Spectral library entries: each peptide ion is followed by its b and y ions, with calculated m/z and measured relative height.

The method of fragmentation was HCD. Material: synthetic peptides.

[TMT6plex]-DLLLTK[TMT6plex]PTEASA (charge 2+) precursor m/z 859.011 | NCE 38
(177.087,2) y2
(345.197,100) b1
(458.281,26) b2
(571.365,25) b3
(571.881,11) b6^2
(575.267,4) y6
(670.931,3) b8^2
(684.449,13) b4
(735.453,8) b9^2
(770.971,2) b10^2
(785.497,6) b5
(814.487,2) b11^2
(932.525,4) y7
(1033.573,3) y8
(1146.657,2) y9
(1259.741,1) y10
(1372.825,2) y11

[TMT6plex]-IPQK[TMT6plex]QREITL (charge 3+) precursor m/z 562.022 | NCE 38
(132.102,7) y1
(233.150,17) y2
(343.254,69) b1
(463.315,21) b4^2
(527.345,14) b5^2
(558.851,2) y7^2
(568.366,2) b3
(622.880,2) y8^2
(631.377,2) y5
(669.917,3) b7^2
(671.406,100) y9^2
(726.459,1) b8^2
(1341.805,2) y9

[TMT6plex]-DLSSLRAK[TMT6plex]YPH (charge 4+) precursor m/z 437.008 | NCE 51
(156.077,71) y1
(253.130,14) y2
(345.197,100) b1
(443.947,4) b8^3
(451.269,13) b6^2
(458.281,21) b2
(486.787,3) b7^2
(545.313,16) b3
(557.340,2) y7^2
(632.345,19) b4
(644.372,1) y9^2
(745.429,4) b5
(972.568,2) b7

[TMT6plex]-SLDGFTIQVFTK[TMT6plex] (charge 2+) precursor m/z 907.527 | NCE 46
(317.202,68) b1
(376.276,38) y1
(430.286,23) b2
(477.323,25) y2
(545.313,100) b3
(602.335,48) b4
(624.392,19) y3
(723.460,7) y4
(749.403,41) b5
(850.451,33) b6
(963.535,9) b7
(1091.593,8) b8

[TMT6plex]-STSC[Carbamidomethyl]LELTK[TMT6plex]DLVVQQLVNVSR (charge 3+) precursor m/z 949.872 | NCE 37
(175.119,32) y1
(262.151,9) y2
(317.202,20) b1
(361.219,6) y3
(418.250,9) b2
(475.262,11) y4
(505.282,11) b3
(574.331,22) y5
(665.313,24) b4
(687.415,20) y6
(739.918,12) b9^2
(778.397,18) b5
(797.432,100) b10^2
(815.473,12) y7
(853.974,35) b11^2
(864.022,4) y13^2
(903.508,45) b12^2
(907.439,43) b6
(914.546,4) y14^2
(943.532,28) y8
(953.042,26) b13^2
(971.088,9) y15^2
(1017.071,21) b14^2
(1020.523,19) b7
(1035.610,6) y16^2
(1042.600,34) y9
(1081.101,16) b15^2
(1092.152,5) y17^2
(1121.571,9) b8
(1137.643,4) b16^2
(1141.669,24) y10
(1172.167,3) y18^2
(1254.753,50) y11
(1266.207,5) y20^2
(1337.249,11) b20^2
(1369.780,23) y12
(1727.038,5) y13
(1806.008,4) b12
(1828.085,5) y14

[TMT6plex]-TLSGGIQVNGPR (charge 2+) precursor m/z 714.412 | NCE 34
(175.119,24) y1
(272.172,13) y2
(329.193,14) y3
(331.218,100) b1
(443.236,8) y4
(444.302,52) b2
(531.334,37) b3
(588.355,9) b4
(645.377,35) b5
(670.363,23) y6
(758.461,41) b6
(840.469,14) y8
(886.520,66) b7
(897.490,34) y9
(984.522,89) y10
(985.588,56) b8
(1097.606,80) y11
(1099.631,25) b9
(1156.652,20) b10